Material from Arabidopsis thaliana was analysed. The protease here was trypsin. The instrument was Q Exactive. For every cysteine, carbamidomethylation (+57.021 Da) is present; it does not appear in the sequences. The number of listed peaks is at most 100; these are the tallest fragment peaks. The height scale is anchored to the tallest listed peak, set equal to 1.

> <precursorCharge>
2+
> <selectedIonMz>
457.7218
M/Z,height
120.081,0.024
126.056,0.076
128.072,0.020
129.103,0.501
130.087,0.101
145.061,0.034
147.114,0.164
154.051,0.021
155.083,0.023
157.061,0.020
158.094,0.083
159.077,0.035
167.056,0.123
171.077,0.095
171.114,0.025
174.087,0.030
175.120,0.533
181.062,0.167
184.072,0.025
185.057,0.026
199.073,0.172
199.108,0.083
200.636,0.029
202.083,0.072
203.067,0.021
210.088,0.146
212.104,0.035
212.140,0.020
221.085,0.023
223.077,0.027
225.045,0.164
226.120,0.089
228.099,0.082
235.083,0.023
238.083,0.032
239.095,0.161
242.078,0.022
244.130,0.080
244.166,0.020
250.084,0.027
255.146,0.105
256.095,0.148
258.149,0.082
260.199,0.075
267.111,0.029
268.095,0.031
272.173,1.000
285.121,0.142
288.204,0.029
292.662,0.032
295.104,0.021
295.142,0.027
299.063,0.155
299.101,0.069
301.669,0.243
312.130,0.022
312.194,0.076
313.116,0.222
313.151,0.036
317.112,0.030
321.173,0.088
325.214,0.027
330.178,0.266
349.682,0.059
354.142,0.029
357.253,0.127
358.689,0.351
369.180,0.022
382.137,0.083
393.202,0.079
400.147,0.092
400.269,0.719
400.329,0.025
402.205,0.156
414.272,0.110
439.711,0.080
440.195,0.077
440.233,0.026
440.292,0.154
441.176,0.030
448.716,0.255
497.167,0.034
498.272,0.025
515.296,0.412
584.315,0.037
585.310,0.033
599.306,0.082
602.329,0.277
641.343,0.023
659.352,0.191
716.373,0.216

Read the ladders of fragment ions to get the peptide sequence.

With a charge of 2+, the precursor at m/z 457.7218 amounts to 913.429 Da as a neutral molecule.

y series, read from the C-terminus, beginning at water plus a proton (19.018):
y1 175.120: +156.102 = R
y2 272.173: +97.053 = P
y3 400.269: +128.096 = K
y4 515.296: +115.027 = D
y5 602.329: +87.033 = S
y6 659.352: +57.023 = G
y7 716.373: +57.021 = G
Last y -> MH+ (whole peptide): 198.06 = a gap that this step does not resolve

The b-ion series, read from the N-terminus, with a start of 1.007 (one proton):
b ion 199.073: +198.066 = a gap that this step does not resolve
b ion 256.095: +57.022 = G
b ion 313.116: +57.021 = G
b ion 400.147: +87.031 = S

Partial sequence: {198.066}GGSDKPR.

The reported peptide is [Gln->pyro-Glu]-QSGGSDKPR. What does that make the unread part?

198.066 = [Gln->pyro-Glu]-QS (calculated 198.064)
Total: 913.425 Da calculated, 913.429 Da from the precursor.

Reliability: secure
Fragment matches: 145.061 [int(SG)]; 158.094 [y1-NH3]; 171.077 [a2]; 175.120 [y1]; 181.062 [b2-H2O]; 184.072 [int(SGG-H2O)]; 185.057 [int(SD-H2O)]; 199.073 [b2]; 202.083 [int(SGG)]; 203.067 [int(SD)]; 228.099 [a3]; 238.083 [b3-H2O]; 244.130 [int(DK)]; 255.146 [y2-NH3]; 256.095 [b3]; 258.149 [y4++]; 272.173 [y2]; 285.121 [a4]; 292.662 [y5-H2O++]; 295.104 [b4-H2O]; 301.669 [y5++]; 313.116 [b4]; 317.112 [int(GGSD)]; 321.173 [y6-H2O++]; 330.178 [y6++]; 349.682 [y7-H2O++]; 358.689 [y7++]; 382.137 [b5-H2O]; 393.202 [y8-H2O++]; 400.147 [b5]; 400.269 [y3]; 402.205 [y8++]; 448.716 [precursor-H2O++]; 497.167 [b6-H2O]; 498.272 [y4-NH3]; 515.296 [y4]; 584.315 [y5-H2O]; 585.310 [y5-NH3]; 602.329 [y5]; 641.343 [y6-H2O]; 659.352 [y6]; 716.373 [y7]